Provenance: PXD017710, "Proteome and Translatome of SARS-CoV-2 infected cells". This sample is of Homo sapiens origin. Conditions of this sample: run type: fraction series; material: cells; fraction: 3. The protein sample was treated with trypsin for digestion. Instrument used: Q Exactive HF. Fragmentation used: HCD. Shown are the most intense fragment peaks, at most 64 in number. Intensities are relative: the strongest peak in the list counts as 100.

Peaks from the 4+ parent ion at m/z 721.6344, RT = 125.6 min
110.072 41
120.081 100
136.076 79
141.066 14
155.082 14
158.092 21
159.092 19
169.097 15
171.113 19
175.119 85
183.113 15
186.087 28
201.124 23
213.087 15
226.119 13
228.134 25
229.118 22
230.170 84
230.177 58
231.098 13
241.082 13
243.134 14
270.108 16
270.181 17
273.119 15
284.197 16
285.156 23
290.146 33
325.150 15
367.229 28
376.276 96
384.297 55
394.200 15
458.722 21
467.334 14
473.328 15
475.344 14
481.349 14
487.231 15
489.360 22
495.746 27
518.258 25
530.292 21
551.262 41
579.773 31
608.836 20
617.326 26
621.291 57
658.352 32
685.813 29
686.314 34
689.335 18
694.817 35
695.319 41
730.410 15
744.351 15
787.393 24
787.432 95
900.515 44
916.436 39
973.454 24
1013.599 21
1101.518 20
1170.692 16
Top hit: (tmt)-HYQEEGQGTEVVQGVLLGLVVEDR
Estimated probability: 99%
Alternatives: none
Modifications: a TMT 6/10/11-plex tag on the N-terminus | Molecular formula: C123[13C]4H204N33[15N]O42 | Calculated mass: 2882.4977 Da | Precursor error: +3.7 ppm | Explained intensity: 68% | Backbone bonds with an ion: 18 of 23 | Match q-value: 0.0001 | Measured neutral mass: 2882.508 Da | Order not shown by the fragments: T9-E10, V12-V15, V21-E22
Fragment assignments:
mz,ion
110.072,H immonium
136.076,Y immonium
158.092,y1-NH3
171.113,internal LG
175.119,y1
186.087,internal GQ
201.124,internal EV-CO
213.087,internal TE-H2O
228.134,internal VQ
229.118,internal EV
230.170,whole tag
231.098,internal TE
270.181,internal GVL
273.119,y2-NH3
284.197,internal LLG
285.156,internal VQG
290.146,y2
367.229,b1
394.200,b4^2+
458.722,b5^2+
487.231,b6^2+
518.258,y4
530.292,b2
551.262,b7^2+
579.773,b8^2+
617.326,y5
621.291,b9-H2O^2+
658.352,b3
685.813,b10-H2O^2+
686.314,b10-H2O^2+ isotope
694.817,b10^2+
695.319,b10^2+ isotope
730.410,y6
744.351,b11^2+
787.393,b4
787.432,y7
900.515,y8
916.436,b5
973.454,b6
1013.599,y9
1101.518,b7